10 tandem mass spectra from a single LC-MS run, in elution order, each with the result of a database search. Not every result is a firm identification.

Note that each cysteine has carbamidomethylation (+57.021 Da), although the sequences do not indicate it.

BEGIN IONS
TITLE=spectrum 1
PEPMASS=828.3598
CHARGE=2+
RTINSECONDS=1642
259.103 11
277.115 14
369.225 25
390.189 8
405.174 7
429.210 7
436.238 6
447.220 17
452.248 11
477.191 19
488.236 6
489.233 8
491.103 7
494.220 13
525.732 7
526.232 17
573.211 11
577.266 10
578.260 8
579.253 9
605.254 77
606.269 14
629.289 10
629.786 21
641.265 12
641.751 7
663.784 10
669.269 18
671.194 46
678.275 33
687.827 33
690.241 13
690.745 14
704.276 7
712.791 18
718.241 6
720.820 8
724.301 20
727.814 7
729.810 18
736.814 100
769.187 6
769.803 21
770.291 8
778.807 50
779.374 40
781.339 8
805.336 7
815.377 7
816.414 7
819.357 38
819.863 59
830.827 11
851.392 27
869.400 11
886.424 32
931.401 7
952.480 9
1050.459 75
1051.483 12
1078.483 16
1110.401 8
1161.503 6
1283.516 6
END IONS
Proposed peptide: EAFEQPQTSST[+79.9663]PPR selected as M+1 [very low] or EAFEQPQTS[+79.9663]STPPR selected as M+1 [very low] or EAFEQPQTSS[+79.9663]TPPR selected as M+1 [very low]
Localization is not certain.
Fragment annotation, taking the likeliest candidate: 605.254 (b_5); 1050.459 (y_9); 369.225 (y_3); 724.301 (y_6); 477.191 (b_4); 526.232 (y_9²⁺ isotope); 952.480 (y_9-H3PO4); 727.814 (y_12²⁺); 405.174 (int FEQ); 931.401 (b_8); 525.732 (y_9²⁺); 1161.503 (y_10-NH3)

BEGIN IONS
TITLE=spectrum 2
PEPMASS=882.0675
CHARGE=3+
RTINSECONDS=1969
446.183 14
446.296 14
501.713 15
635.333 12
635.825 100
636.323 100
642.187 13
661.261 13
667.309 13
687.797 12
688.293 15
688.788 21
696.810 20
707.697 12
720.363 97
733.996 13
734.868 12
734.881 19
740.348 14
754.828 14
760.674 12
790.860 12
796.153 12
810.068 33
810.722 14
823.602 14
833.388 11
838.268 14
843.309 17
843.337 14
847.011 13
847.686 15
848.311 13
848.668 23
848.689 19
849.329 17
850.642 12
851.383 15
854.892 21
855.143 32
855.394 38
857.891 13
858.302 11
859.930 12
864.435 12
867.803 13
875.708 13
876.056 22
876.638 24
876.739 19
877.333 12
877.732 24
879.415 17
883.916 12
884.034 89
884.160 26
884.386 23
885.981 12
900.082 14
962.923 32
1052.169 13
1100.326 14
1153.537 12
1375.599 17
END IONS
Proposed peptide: no confident match

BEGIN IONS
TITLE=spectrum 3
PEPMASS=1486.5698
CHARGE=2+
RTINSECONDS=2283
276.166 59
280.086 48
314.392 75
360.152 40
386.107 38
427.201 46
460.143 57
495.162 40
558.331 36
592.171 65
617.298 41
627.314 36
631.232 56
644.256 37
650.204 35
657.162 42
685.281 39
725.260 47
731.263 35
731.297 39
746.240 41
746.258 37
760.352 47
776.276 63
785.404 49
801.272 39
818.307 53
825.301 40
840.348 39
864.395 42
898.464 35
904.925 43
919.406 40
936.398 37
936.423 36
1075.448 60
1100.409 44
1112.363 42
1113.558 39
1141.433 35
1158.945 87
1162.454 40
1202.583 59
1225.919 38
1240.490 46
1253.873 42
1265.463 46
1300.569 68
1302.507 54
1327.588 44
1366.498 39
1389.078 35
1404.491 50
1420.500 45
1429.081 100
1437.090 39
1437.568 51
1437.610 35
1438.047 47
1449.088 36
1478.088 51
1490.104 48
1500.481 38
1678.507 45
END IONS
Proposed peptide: VEMM[+15.9949]SEAALNGNGDDLNNYDS[+79.9663]DDQEK selected as M+2 [very low] or VEMM[+15.9949]SEAALN[+0.9840]GNGDDLNNYDS[+79.9663]DDQEK selected as M+1 [very low] or VEM[+15.9949]MSEAALNGNGDDLNNYDS[+79.9663]DDQEK selected as M+2 [very low] or VEMM[+15.9949]SEAALNGN[+0.9840]GDDLNNYDS[+79.9663]DDQEK selected as M+1 [very low]
Fragment annotation, taking the likeliest candidate: 1075.448 (b_10-NH3); 818.307 (y_7-H3PO4); 1437.568 (y_12-H3PO4); 1420.500 (y_11); 360.152 (b_3); 801.272 (y_6)

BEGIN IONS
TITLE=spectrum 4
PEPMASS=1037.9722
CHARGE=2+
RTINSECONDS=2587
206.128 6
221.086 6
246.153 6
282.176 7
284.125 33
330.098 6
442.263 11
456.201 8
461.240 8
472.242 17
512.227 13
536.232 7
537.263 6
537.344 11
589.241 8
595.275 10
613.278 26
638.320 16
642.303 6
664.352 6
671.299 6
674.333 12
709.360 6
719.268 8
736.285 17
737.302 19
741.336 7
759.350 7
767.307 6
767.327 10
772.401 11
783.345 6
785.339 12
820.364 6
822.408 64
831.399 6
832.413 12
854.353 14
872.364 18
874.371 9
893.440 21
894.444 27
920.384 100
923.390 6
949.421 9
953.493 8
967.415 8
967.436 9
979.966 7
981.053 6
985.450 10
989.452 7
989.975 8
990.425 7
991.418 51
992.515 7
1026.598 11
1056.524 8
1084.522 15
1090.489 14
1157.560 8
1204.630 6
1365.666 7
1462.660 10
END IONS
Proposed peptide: DPALDTN[+0.9840]GSLVAPS[+79.9663]PSPEAR [high]
Mods: deamidation on N7 and phosphorylation on S14; Bond coverage: 9 of 19; Taxon: Homo sapiens
Fragment annotation: 920.384 (y_8); 822.408 (y_8-H3PO4); 991.418 (y_9); 284.125 (b_3); 613.278 (b_6); 893.440 (y_9-H3PO4); 872.364 (b_9); 638.320 (y_6-H2O); 1084.522 (b_11); 1090.489 (y_10); 854.353 (b_9-H2O); 512.227 (b_5); 785.339 (b_8); 595.275 (b_6-H2O); 1462.660 (y_14); 767.327 (b_8-H2O); 985.450 (b_10); 967.436 (b_10-H2O); 1056.524 (a_11); 992.515 (y_10-H3PO4); 246.153 (y_2)

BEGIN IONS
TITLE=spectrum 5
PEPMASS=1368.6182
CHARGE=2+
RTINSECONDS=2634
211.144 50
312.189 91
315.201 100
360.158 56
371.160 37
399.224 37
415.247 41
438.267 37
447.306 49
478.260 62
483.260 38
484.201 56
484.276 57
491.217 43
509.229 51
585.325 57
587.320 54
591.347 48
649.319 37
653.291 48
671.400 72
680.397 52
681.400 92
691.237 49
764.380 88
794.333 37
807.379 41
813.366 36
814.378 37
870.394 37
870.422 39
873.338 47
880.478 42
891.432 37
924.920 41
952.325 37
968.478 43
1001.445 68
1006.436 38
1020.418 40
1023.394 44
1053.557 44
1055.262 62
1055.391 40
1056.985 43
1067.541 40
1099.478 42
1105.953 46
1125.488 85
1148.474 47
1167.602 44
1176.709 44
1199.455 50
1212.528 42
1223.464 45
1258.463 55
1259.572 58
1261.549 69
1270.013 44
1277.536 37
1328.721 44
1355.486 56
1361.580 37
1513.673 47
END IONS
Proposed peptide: none found

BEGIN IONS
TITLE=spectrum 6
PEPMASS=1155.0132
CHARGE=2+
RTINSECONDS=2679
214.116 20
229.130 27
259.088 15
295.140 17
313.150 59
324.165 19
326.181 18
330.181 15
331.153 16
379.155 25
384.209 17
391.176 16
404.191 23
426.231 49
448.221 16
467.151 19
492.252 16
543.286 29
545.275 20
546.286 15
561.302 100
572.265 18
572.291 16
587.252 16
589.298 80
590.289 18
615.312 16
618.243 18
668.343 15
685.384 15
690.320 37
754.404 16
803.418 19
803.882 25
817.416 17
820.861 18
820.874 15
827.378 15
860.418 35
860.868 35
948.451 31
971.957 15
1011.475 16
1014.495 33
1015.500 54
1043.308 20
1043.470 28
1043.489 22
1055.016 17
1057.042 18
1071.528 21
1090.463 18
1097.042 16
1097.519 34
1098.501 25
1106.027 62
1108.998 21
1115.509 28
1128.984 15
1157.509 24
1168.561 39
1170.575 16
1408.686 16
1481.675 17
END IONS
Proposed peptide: LPNTYPNSSS[+79.9663]PGPGGLGGSVHYA [low] or LPNTYPNSS[+79.9663]SPGPGGLGGSVHYA [very low] or LPNTYPNS[+79.9663]SSPGPGGLGGSVHYA [very low]
Localization is not certain.
Taxon: Homo sapiens
Fragment annotation, taking the likeliest candidate: 561.302 (a_5); 589.298 (b_5); 1106.027 (precursor-H3PO4²⁺); 313.150 (int PNT); 426.231 (b_4); 1168.561 (y_13); 690.320 (y_7); 860.418 (y_9); 860.868 (y_18²⁺); 1014.495 (y_11); 1043.470 (b_10-H3PO4); 1071.528 (y_12); 803.418 (y_8); 324.165 (int SVH); 572.265 (b_5-NH3); 295.140 (int PNT-H2O); 668.343 (b_6-H2O)

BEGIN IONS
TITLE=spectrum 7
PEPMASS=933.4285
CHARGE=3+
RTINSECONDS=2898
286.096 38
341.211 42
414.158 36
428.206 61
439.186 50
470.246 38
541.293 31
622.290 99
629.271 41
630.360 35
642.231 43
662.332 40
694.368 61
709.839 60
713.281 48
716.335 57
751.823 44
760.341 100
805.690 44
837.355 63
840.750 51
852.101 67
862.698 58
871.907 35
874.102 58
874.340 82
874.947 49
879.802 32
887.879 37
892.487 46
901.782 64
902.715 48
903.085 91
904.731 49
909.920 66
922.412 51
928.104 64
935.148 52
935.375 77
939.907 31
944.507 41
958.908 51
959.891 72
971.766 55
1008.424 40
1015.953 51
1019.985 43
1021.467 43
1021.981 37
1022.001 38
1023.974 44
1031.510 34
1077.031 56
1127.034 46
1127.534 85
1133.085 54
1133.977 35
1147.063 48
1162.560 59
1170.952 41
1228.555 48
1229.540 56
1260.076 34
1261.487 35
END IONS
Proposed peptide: not identified

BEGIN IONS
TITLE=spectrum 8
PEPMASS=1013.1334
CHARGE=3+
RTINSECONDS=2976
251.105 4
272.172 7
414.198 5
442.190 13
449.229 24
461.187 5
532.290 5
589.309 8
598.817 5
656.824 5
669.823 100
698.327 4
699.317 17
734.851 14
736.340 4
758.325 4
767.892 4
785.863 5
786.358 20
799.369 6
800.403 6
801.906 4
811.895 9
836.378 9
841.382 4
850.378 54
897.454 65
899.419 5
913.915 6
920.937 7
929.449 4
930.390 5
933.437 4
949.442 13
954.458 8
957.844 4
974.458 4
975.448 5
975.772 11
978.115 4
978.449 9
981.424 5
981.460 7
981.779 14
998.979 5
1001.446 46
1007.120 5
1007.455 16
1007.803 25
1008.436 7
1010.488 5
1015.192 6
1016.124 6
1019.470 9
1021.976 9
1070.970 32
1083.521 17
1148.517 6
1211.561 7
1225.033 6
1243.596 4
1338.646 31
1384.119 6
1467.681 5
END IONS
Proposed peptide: RSSLGLSGY[+79.9663]PLTEEEPGTGEPGPGGPYPR [moderate] or RSSLGLS[+79.9663]GYPLTEEEPGTGEPGPGGPYPR [very low]
Localization is not certain.
Fragment annotation, taking the likeliest candidate: 669.823 (y_14²⁺); 897.454 (y_9); 850.378 (b_15²⁺); 1001.446 (b_9); 1070.970 (b_20²⁺); 1338.646 (y_14); 449.229 (y_9²⁺); 1083.521 (y_11); 699.317 (int PLTEEE); 1007.455 (precursor-NH3³⁺); 442.190 (int PGTGE); 589.309 (y_5); 1211.561 (b_11); 272.172 (y_2); 1225.033 (b_24²⁺); 913.915 (y_18²⁺); 800.403 (y_8); 1010.488 (y_20-NH3²⁺); 656.824 (b_12²⁺); 1007.120 (precursor-H2O³⁺); 532.290 (y_4); 1467.681 (y_15); 785.863 (b_14²⁺); 841.382 (b_15-H2O²⁺)

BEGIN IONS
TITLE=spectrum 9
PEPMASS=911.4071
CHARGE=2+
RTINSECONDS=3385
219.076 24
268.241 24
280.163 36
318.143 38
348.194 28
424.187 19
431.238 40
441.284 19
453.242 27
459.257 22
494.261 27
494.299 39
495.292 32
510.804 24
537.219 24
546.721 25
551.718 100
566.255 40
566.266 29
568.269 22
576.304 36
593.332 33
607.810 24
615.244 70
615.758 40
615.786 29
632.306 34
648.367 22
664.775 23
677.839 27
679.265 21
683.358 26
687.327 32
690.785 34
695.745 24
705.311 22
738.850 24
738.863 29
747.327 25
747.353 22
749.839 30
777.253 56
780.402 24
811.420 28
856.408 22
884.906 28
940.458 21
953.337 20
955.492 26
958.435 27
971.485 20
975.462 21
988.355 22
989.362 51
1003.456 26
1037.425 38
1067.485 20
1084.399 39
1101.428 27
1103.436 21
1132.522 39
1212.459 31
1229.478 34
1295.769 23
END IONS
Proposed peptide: YLM[+15.9949]AS[+79.9663]DPNLQVLGAAY [moderate]
Fragment annotation: 777.253 (b_6); 1084.399 (b_9-NH3); 1229.478 (b_10); 593.332 (y_6); 1212.459 (b_10-NH3); 494.261 (y_5); 1101.428 (b_9); 1003.456 (b_9-H3PO4); 988.355 (b_8); 679.265 (b_6-H3PO4); 424.187 (b_3)

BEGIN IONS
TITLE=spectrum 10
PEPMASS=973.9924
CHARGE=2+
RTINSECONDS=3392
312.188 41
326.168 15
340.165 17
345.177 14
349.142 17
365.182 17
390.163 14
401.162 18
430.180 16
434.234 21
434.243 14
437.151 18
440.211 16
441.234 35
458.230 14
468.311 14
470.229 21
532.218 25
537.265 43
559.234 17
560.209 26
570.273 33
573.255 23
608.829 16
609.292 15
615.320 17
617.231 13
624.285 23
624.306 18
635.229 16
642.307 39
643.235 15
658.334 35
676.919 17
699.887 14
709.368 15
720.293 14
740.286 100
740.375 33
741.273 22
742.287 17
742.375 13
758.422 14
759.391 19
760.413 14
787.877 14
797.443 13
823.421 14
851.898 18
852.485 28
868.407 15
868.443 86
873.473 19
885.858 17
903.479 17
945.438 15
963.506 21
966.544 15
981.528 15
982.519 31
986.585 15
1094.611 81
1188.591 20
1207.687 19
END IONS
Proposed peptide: IIPTLEEGLQLPS[+79.9663]PTATS [low] or IIPTLEEGLQLPSPT[+79.9663]ATS [very low]
Localization is not certain.
Fragment annotation, taking the likeliest candidate: 740.286 (y_7); 1094.611 (b_10); 642.307 (y_7-H3PO4); 1207.687 (b_11); 966.544 (b_9); 643.235 (y_6); 458.230 (y_5-H2O)

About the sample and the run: The sample was taken from Homo sapiens. Proteogenomic study of adenocarcinoma of the esophagogastric junction (AEG), profiling the proteome and phosphoproteome of tumor tissues and paired normal adjacent tissues from 103 untreated patients. Tumor versus normal differences and proteomic subtypes of tumors were examined. Peptides were produced with trypsin as the protease. The mass spectrometer used for acquisition was autoflex.